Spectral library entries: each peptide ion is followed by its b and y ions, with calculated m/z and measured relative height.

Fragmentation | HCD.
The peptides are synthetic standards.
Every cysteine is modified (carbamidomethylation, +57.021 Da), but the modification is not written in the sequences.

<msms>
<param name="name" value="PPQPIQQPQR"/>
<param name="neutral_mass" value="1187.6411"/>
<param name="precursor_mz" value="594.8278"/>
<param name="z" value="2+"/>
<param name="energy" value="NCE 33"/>
<Mz>866.484 546.301 323.171 400.230 433.746 1091.596 994.543 175.119 656.347 528.289 195.113 769.432 789.425 497.775 533.308 661.367 1014.537 420.224</Mz>
<rel_int>1.000 0.290 0.230 0.140 0.140 0.140 0.120 0.090 0.090 0.070 0.060 0.050 0.050 0.030 0.020 0.020 0.020 0.010</rel_int>
<ion>"y7" "y9++" "b3" "y3" "y7++" "y9" "y8" "y1" "y5" "y4" "b2" "y6" "b7" "y8++" "b5" "b6" "b9" "b4"</ion>
</msms>

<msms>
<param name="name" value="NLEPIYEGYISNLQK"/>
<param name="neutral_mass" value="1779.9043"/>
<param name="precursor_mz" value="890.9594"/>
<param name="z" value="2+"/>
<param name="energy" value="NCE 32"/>
<Mz>228.134 1424.742 357.177 1214.605 922.499 589.330 1051.542 702.414 712.875 502.298 865.478 1327.689 275.171 388.255 1553.785 147.113 454.230 730.377 859.420 567.314</Mz>
<rel_int>1.000 0.980 0.680 0.680 0.570 0.480 0.350 0.240 0.200 0.150 0.120 0.110 0.090 0.080 0.070 0.050 0.040 0.020 0.020 0.010</rel_int>
<ion>"b2" "y12" "b3" "y10" "y8" "y5" "y9" "y6" "y12++" "y4" "y7" "y11" "y2" "y3" "y13" "y1" "b4" "b6" "b7" "b5"</ion>
</msms>

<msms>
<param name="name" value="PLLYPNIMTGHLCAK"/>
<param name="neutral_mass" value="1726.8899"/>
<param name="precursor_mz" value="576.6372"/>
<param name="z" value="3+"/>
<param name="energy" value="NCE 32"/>
<Mz>621.310 211.144 786.393 917.433 324.228 685.345 698.387 702.842 487.292 378.181 1241.613 491.265 1030.517 811.471 1144.560 628.324 572.784 218.150 459.220 147.113 393.700 314.665 515.762 584.344 343.176 759.384 619.324 815.926 1404.676</Mz>
<rel_int>1.000 0.800 0.630 0.580 0.410 0.330 0.320 0.320 0.270 0.230 0.230 0.190 0.180 0.140 0.140 0.130 0.090 0.080 0.080 0.070 0.070 0.060 0.050 0.050 0.030 0.030 0.020 0.010 0.010</rel_int>
<ion>"y11++" "b2" "y7" "y8" "b3" "y6" "b6" "y12++" "b4" "y3" "y11" "y4" "y9" "b7" "y10" "y5" "y10++" "y2" "y8++" "y1" "y7++" "y5++" "y9++" "b5" "y6++" "y13++" "b11++" "y14++" "y12"</ion>
</msms>

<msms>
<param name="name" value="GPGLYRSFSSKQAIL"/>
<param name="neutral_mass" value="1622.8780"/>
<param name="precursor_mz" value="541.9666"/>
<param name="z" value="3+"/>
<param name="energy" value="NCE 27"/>
<Mz>735.409 650.356 690.357 132.102 155.081 746.899 212.103 706.898 325.187 245.186 654.838 746.441 568.825 439.730 590.809 659.409 878.452 322.679 444.282 488.250 644.352 731.383 965.484 1052.516 572.377 783.936 1180.611</Mz>
<rel_int>1.000 0.500 0.390 0.320 0.310 0.280 0.190 0.110 0.100 0.070 0.070 0.070 0.060 0.040 0.030 0.030 0.030 0.020 0.020 0.020 0.020 0.020 0.020 0.020 0.010 0.010 0.010</rel_int>
<ion>"y13++" "y11++" "b13++" "y1" "b2" "b14++" "b3" "y12++" "b4" "y2" "b12++" "y7" "y10++" "b8++" "b11++" "y6" "b8" "b6++" "y4" "b5" "b6" "b7" "b9" "b10" "y5" "y14++" "b11"</ion>
</msms>

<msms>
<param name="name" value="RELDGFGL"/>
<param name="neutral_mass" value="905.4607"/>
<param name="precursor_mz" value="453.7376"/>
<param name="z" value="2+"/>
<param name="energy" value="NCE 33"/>
<Mz>571.283 775.373 189.123 132.102 718.352 514.262 399.235 286.151 336.192 388.190</Mz>
<rel_int>1.000 0.710 0.670 0.630 0.570 0.400 0.050 0.040 0.020 0.020</rel_int>
<ion>"b5" "b7" "y2" "y1" "b6" "b4" "b3" "b2" "y3" "b7++"</ion>
</msms>